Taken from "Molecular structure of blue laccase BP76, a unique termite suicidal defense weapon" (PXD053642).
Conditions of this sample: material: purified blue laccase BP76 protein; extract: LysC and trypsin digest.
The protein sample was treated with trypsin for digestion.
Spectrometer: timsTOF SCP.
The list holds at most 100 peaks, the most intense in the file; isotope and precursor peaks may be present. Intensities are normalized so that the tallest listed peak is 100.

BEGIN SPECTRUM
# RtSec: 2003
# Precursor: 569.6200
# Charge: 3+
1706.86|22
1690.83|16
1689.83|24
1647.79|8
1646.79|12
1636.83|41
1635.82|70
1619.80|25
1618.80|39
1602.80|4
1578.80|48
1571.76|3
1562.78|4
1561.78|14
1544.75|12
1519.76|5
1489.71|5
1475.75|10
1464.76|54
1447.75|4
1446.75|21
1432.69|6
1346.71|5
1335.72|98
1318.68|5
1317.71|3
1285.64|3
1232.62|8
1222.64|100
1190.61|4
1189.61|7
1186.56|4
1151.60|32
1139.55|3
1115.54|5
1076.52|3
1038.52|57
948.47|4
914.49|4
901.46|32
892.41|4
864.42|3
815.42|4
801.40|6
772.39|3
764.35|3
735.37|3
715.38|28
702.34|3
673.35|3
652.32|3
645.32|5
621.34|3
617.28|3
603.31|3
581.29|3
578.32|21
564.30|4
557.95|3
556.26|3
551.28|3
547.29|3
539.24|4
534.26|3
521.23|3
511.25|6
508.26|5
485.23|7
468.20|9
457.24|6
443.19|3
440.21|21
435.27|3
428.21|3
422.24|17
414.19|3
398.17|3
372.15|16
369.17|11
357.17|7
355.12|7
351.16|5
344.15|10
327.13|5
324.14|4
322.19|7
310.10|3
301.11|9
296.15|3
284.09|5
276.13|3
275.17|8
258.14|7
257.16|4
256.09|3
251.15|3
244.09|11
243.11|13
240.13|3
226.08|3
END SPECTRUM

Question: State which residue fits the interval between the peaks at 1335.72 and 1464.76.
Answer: The gap is 129.04, which matches glutamate (E), residue mass 129.04.

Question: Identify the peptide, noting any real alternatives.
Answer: AGNELAIHWHGVFQK (90%)

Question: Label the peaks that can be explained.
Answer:
mz,ion
226.08,b(3)-NH3
243.11,b(3)
244.09,int. NE
251.15,int. IH
257.16,y(2)-H2O
258.14,y(2)-NH3
275.17,y(2)
276.13,int. FQ
296.15,int. HW-CO
301.11,int. GNE
322.19,int. AIH
324.14,int. HW
344.15,a(4)
355.12,b(4)-NH3
357.17,int. NEL
372.15,b(4)
414.19,int. GNEL
422.24,y(3)
428.21,int. NELA
435.27,int. LAIH
457.24,a(5)
468.20,b(5)-NH3
485.23,b(5)
508.26,int. AIHW
511.25,y(8)-NH3 2+
539.24,b(6)-NH3
556.26,b(6)
578.32,y(5)
603.31,y(10)-NH3 2+
652.32,b(7)-NH3
715.38,y(6)
901.46,y(7)
1038.52,y(8)
1151.60,y(9)
1186.56,b(11)
1222.64,y(10)
1285.64,b(12)
1318.68,y(11)-NH3
1335.72,y(11)
1432.69,b(13)
1446.75,y(12)-H2O
1447.75,y(12)-H2O isotope
1464.76,y(12)
1561.78,y(13)-NH3
1562.78,y(13)-NH3 isotope
1578.80,y(13)
1618.80,y(14)-NH3
1619.80,y(14)-NH3 isotope
1635.82,y(14)
1636.83,y(14) isotope
1706.86,prec

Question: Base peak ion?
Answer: Identity of m/z 1222.64: y(10) - the last 10 residues (AIHWHGVFQK), charge 1+.